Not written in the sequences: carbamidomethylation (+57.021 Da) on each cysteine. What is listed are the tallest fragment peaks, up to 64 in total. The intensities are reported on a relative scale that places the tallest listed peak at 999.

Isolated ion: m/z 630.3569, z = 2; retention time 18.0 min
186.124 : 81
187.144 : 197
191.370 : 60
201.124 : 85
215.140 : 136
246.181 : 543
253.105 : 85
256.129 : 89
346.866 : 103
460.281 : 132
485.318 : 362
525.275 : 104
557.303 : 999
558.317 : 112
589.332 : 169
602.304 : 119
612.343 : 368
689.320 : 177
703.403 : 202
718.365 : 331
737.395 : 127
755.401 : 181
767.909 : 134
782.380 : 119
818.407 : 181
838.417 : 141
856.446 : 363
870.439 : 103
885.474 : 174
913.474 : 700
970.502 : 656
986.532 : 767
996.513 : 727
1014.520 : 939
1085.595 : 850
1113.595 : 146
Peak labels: 187.144 [a(2)], 201.124 [internal-TV], 215.140 [b(2)], 246.181 [y(2)], 557.303 [b(5)], 703.403 [y(7)], 737.395 [b(7)-18], 755.401 [b(7)], 856.446 [b(8)], 885.474 [a(9)], 913.474 [b(9)], 986.532 [a(10)], 996.513 [b(10)-18], 1014.520 [b(10)], 1085.595 [a(11)], 1113.595 [b(11)]
Call: ITARDPTTGTVK
P(correct): 0.90
Mods: none
Error: +8.8 ppm
Cleavages seen: 7 of 11
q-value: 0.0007
Protein match: Uncharacterized protein (LMXM_29_1900, E9B0W1)
Organism: Leishmania mexicana
Precursor neutral mass: 1258.699 Da
Order not shown by the fragments: I1-T2, A3-D5, P6-T7

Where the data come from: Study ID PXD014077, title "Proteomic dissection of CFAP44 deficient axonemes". Organism: Leishmania mexicana MHOM/GT/2001/U1103. Experimental condition: strain: MHOM/GT/2001/U1103 Cas9 T7; material: flagellar skeletons (axonemes) of promastigotes; genotype: parental (Cas9 T7); extract: detergent- and salt-insoluble flagellar skeleton fraction. Digestion was done with trypsin. Tandem mass spectra were obtained on Q Exactive by means of HCD fragmentation.